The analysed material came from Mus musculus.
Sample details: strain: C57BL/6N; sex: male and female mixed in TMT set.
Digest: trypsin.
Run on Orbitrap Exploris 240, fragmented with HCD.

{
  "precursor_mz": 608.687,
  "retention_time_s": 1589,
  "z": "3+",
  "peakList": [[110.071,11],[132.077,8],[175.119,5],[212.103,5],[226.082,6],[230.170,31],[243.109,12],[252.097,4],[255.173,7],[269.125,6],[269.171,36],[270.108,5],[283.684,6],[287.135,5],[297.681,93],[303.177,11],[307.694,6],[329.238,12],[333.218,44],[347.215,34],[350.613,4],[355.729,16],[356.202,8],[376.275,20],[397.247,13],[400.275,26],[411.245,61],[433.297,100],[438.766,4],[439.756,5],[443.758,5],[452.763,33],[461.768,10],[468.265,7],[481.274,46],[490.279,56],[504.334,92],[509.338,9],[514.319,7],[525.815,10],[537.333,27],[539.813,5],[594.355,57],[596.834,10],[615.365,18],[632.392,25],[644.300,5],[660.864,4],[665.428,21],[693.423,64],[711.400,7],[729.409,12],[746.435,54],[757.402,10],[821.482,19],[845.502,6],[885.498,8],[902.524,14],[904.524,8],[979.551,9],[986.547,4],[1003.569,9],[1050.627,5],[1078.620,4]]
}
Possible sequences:
- [TMT6plex]-VAHGVQTGVNQAGK[TMT6plex] (99%)
Modifications: a TMT 6/10/11-plex tag on the N-terminus and a TMT 6/10/11-plex tag on K14 | Chemical formula: C73[13C]8H136N22[15N]2O23 | Explained intensity: 84% | Bond coverage: 13 of 13 | Protein: Suprabasin (Sbsn, Q8CIT9) | Protein's organism: Mus musculus | Neutral mass: 1823.039 Da | Order not fixed by the main ion series: none
What each peak is:
  433.297 y2
  297.681 b4++
  504.334 y3
  693.423 b5
  411.245 b6++
  594.355 b4
  490.279 b8++
  746.435 y5
  481.274 b8-H2O++
  269.171 b3++
  347.215 b5++
  452.763 b7-H2O++
  230.170 whole tag
  537.333 b3
  400.275 b2
  632.392 y4
  665.428 a5
  376.275 y1
  821.482 b6
  615.365 y4-NH3
  902.524 y7
  729.409 y5-NH3
  243.109 internal NQ
  329.238 b1
  110.071 imm(H)
  461.768 b7++
  596.834 b10++
  509.338 a3
  1003.569 y8
  979.551 b8
  885.498 y7-NH3
  904.524 b7-H2O
  845.502 y6
  269.125 internal QTG-H2O
  1050.627 a9
  287.135 internal QTG
  539.813 b9++
  986.547 y8-NH3
  1078.620 b9
  660.864 b11++